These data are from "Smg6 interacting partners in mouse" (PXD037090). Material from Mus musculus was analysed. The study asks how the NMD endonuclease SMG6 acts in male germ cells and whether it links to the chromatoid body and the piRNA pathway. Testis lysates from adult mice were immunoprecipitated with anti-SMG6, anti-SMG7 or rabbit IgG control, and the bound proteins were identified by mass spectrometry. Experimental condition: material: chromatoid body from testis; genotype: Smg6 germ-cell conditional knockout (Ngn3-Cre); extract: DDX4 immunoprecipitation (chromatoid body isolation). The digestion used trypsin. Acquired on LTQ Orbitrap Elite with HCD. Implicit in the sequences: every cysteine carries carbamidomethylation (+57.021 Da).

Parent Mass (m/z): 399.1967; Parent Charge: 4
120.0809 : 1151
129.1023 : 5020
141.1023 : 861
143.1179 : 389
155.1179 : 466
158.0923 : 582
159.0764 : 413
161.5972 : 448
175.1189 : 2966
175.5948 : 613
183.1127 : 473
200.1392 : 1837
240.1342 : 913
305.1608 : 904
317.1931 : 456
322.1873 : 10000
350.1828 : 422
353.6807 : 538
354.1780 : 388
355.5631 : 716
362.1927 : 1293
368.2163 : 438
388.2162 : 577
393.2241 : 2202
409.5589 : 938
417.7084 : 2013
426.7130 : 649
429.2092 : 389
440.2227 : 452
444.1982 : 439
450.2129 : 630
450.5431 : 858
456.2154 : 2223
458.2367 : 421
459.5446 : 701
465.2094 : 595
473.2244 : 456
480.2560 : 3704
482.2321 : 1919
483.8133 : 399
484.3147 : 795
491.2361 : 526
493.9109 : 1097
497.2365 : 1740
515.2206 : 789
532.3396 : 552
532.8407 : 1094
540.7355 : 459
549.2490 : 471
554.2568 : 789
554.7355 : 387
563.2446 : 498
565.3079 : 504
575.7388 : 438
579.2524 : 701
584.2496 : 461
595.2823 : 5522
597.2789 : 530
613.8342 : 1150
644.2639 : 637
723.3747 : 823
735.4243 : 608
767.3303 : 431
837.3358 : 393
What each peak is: imm. F = 120.0809, y(1)-NH3 = 158.0923, SA internal = 159.0764, y(2)++ = 161.5972, y(1) = 175.1189, a(2) = 200.1392, y(2)-NH3 = 305.1608, y(2) = 322.1873, y(6)-NH3++ = 353.6807, y(6)++ = 362.1927, y(3) = 393.2241, y(7)-H2O++ = 417.7084, y(7)++ = 426.7130, y(11)+++ = 456.2154, y(4) = 480.2560, b(4)-NH3 = 482.2321, y(8)++ = 491.2361, y(12)+++ = 493.9109, RDNE internal = 515.2206, b(9)-NH3++ = 549.2490, y(5) = 595.2823, y(6) = 723.3747
What it could be: {"NIRDNEEKDSAFR": 0.99}
Mods: none; Molecular formula: C65H104N22O25; Calculated monoisotopic mass: 1592.7543 Da; Error: +2.1 ppm; Cleavages seen: 10 of 12; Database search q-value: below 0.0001; Order not shown by the fragments: R3-N5